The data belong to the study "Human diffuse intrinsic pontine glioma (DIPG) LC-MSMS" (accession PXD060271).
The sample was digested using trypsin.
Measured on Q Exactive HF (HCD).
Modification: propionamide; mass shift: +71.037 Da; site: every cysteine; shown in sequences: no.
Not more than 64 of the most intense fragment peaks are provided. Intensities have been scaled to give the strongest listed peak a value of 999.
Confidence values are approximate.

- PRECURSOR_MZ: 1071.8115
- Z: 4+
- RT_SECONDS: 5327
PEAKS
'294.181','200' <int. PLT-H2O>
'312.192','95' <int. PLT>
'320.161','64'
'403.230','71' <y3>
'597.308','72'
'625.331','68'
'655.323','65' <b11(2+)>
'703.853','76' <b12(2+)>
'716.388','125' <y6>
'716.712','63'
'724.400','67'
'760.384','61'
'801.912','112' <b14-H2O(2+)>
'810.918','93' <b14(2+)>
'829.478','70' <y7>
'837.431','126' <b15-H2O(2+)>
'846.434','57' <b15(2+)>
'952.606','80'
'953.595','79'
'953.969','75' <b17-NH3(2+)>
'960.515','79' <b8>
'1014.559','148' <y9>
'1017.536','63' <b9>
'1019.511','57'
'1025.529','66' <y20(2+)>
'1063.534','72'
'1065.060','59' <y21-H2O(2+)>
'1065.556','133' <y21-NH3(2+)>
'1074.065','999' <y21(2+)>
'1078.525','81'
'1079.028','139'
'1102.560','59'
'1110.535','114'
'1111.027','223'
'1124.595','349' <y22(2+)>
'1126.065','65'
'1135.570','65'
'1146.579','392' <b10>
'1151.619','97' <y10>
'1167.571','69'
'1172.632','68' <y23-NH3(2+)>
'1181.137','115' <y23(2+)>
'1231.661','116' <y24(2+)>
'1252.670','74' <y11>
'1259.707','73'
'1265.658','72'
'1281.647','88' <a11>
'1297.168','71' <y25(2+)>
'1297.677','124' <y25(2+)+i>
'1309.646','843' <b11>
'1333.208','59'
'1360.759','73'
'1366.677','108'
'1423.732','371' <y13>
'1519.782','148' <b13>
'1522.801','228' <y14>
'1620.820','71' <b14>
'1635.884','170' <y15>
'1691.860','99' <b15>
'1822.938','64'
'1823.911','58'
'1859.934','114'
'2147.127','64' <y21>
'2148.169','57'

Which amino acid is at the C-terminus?
Arginine [R].

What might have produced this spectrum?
{"RPVLETTYGEYPLTAMTLTPGGNSVIVGNTHGQLAEIDLR": "99%"}

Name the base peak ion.
That peak, m/z 1074.065, is y21(2+): the last 21 residues (PGGNSVIVGNTHGQLAEIDLR), charge 2+.

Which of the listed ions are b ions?
b8, b9, b10, b11, b12, b13, b14 and b15.

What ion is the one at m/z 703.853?
You are looking at b12(2+) at m/z 703.853, which corresponds to the first 12 residues (RPVLETTYGEYP), charge 2+.